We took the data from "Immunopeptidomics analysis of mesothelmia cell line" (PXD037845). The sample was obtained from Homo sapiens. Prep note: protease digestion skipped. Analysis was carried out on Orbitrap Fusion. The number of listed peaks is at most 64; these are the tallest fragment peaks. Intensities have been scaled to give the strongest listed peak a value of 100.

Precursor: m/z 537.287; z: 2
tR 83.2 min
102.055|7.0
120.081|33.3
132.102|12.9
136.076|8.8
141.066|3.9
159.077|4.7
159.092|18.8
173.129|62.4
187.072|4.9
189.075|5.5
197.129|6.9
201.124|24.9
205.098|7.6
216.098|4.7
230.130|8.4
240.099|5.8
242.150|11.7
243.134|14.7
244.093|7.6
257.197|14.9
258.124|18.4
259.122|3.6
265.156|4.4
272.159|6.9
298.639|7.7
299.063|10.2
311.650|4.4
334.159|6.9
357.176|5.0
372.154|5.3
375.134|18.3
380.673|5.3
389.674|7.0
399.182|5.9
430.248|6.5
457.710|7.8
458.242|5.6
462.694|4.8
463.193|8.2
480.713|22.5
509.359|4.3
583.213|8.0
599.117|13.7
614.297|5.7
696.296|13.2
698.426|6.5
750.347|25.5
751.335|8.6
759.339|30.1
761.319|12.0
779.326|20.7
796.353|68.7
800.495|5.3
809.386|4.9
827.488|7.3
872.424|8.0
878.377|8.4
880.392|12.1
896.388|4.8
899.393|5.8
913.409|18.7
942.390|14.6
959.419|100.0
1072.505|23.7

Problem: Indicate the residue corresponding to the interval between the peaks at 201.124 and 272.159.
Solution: The residue mass of alanine (A) is 71.037, which matches the gap of 71.035.

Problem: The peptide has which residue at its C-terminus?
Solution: L/I, that is, leucine or isoleucine.

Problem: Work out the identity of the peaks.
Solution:
ion	m/z
y1 +L	132.10
b2 +TV	201.12
b3 +A	272.16
b4 +W	458.24
y2-H2O	242.15
y2-NH3	243.13
a2	173.13
a4	430.25
imm E	102.06
imm W	159.09

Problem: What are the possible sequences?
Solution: TVAWLNEQL (highly likely)